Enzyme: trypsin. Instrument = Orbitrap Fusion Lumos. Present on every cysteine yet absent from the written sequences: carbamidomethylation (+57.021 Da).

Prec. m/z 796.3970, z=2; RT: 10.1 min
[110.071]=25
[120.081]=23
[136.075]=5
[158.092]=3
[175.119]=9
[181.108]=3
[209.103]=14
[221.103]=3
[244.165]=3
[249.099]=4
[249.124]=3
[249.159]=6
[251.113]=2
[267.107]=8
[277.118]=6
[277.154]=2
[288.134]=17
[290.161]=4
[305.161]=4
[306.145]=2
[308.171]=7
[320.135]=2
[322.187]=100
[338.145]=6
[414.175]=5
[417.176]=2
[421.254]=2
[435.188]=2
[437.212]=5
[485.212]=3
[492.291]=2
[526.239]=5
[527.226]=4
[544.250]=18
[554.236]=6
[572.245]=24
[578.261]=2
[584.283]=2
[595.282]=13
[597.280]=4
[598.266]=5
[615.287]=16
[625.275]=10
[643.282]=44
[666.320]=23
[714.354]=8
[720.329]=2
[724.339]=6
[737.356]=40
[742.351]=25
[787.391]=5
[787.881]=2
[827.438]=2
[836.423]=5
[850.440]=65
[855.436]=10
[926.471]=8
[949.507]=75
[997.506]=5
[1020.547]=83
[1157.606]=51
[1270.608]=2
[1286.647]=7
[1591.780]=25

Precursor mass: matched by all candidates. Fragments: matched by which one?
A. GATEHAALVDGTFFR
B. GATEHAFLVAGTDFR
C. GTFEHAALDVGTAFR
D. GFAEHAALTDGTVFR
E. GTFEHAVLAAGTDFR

Final answer: E, GTFEHAVLAAGTDFR. Matching b and y ions: 5 for A, 8 for B, 11 for C, 4 for D and 20 for E.

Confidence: 99%
Fragment annotation: 110.07 immonium H | 120.08 immonium F | 158.09 y(1)-NH3 | 175.12 y(1) | 181.11 internal HA-CO | 209.10 internal HA | 249.10 internal EH-H2O | 249.12 internal TF | 267.11 internal EH | 277.12 internal FE | 288.13 b(3)-H2O | 305.16 y(2)-NH3 | 306.15 b(3) | 308.17 internal HAV | 320.14 internal EHA-H2O | 322.19 y(2) | 338.15 internal EHA | 414.18 internal FEH | 417.18 b(4)-H2O | 421.25 internal HAVL | 435.19 b(4) | 437.21 y(3) | 485.21 internal FEHA | 544.25 a(5) | 554.24 b(5)-H2O | 572.25 b(5) | 578.26 y(5)-NH3 | 595.28 y(5) | 615.29 a(6) | 625.28 b(6)-H2O | 643.28 b(6) | 666.32 y(6) | 714.35 a(7) | 720.33 y(7)-NH3 | 724.34 b(7)-H2O | 737.36 y(7) | 742.35 b(7) | 787.39 precursor-H2O++ | 787.88 precursor-NH3++ | 827.44 a(8) | 850.44 y(8) | 855.44 b(8) | 926.47 b(9) | 949.51 y(9) | 997.51 b(10) | 1020.55 y(10) | 1157.61 y(11) | 1270.61 b(13) | 1286.65 y(12) | 1591.78 precursor